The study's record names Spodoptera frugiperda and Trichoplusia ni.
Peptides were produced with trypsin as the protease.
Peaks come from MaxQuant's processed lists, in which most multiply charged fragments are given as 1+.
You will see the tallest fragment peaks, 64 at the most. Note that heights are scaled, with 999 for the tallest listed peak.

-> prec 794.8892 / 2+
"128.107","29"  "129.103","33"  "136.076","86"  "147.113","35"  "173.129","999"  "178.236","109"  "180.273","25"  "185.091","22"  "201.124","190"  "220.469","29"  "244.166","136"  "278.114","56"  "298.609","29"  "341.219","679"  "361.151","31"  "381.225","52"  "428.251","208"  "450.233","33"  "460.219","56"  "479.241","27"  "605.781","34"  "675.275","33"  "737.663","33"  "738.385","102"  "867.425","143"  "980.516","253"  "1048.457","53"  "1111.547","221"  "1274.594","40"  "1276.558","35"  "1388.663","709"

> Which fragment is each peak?
y1 +K: 147.113
y2 +P: 244.166
y3 +P: 341.219
y4 +S: 428.251
y6 +FY: 738.385
y7 +E: 867.425
y8 +L: 980.516
y9 +M: 1111.547
y10 +Y: 1274.594
y12 +GG: 1388.663
b2 +TV: 201.124
y1-H2O: 129.103
b5-H2O: 460.219
a2: 173.129
internal-SP: 185.091
internal-GGY: 278.114
imm Y: 136.076

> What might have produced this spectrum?
TVGGYMLEFYSPPK (99%)

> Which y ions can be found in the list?
y1, y2, y3, y4, y6, y7, y8, y9, y10 and y12.

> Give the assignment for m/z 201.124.
m/z 201.124 = b2; the first 2 residues (TV), charge 1+.